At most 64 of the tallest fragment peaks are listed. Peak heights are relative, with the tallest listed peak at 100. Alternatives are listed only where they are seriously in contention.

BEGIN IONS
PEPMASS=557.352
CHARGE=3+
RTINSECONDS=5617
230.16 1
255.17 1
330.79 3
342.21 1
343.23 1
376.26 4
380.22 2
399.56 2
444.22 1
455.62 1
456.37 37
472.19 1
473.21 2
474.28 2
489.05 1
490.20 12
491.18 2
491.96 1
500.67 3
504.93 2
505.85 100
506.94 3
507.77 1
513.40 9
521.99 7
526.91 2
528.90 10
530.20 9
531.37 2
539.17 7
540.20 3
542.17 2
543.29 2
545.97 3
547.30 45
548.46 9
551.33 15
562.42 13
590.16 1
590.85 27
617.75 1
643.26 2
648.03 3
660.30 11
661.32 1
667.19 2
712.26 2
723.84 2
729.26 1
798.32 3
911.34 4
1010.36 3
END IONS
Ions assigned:
330.79,y4++
376.26,y1
456.37,b7++
473.21,y2-NH3
490.20,y2
491.18,y2 13C
505.85,b8++
530.20,y3-NH3
531.37,y3-NH3 13C
547.30,y3
548.46,y3 13C
551.33,precursor-H2O+++
562.42,b9++
590.85,b10++
643.26,y4-NH3
648.03,b11++
660.30,y4
661.32,y4 13C
798.32,b6
911.34,b7
1010.36,b8
Suggested sequence: [TMT6plex]-GIPIGMLVLGNK[TMT6plex] (very high, 99%)
Elemental formula: C71[13C]8H138N16[15N]2O18S; Monoisotopic mass: 1669.0366 Da; Matched intensity: 80%; Backbone bonds with an ion: 6 of 11; Protein match: E3 ubiquitin-protein ligase MYCBP2 (Mycbp2, Q7TPH6); Location: 2631-2642; Observed mass: 1669.034 Da; Order not fixed by the main ion series: G1-M6

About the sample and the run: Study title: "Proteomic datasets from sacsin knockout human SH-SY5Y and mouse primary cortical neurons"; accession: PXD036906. The biological source of the sample is Mus musculus. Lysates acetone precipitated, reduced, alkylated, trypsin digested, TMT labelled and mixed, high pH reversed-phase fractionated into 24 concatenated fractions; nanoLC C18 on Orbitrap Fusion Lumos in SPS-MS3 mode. The proteins underwent trypsin digestion. Fragmentation method: CID. Fragments were measured at unit resolution, so match them within 0.5 m/z.